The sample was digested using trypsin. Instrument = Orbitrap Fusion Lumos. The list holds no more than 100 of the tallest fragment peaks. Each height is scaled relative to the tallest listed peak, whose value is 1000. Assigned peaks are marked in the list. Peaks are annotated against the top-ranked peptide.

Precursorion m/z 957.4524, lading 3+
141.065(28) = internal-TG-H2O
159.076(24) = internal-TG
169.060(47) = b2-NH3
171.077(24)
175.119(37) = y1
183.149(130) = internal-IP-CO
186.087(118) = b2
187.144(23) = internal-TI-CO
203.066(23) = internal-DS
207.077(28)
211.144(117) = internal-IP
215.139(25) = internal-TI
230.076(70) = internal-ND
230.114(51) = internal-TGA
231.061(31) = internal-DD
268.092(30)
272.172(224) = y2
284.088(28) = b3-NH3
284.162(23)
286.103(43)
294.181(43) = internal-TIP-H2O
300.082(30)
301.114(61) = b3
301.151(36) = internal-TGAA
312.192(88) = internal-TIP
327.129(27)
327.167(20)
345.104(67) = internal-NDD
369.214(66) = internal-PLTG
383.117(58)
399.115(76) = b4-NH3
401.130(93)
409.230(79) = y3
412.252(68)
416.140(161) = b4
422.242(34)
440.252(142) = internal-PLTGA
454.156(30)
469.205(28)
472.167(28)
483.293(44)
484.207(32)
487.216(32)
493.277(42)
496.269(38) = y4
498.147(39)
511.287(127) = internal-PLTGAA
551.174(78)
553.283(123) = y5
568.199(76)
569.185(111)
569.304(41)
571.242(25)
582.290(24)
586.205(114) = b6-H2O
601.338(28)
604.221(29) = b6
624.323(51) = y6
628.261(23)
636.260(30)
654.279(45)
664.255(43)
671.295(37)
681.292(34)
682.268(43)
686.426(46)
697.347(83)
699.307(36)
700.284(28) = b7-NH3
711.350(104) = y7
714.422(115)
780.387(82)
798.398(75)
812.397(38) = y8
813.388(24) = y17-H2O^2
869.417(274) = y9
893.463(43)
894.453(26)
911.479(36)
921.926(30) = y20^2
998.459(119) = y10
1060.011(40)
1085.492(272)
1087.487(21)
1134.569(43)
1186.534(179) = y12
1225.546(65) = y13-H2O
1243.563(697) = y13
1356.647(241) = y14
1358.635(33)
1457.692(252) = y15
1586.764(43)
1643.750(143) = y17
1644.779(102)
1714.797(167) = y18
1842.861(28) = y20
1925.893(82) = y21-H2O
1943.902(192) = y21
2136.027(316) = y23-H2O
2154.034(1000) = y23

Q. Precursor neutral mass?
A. Using (m/z − 1.00728) × 3, the mass is 2869.335 Da.

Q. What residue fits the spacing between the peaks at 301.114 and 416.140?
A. Gap of 115.026 observed, consistent with residue mass 115.027 for aspartate (D).

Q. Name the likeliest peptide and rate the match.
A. {"ANDDSTIPLTGAAGETLGTSEGTSAGSHPR": 0.99}

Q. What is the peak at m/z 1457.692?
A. What appears at m/z 1457.692 is y15, namely the last 15 residues (TLGTSEGTSAGSHPR), charge 1+.

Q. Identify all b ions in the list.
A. b2, b3, b4 and b6.

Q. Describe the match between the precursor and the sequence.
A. Against the calculated m/z of 957.4515, the error is +1.0 ppm.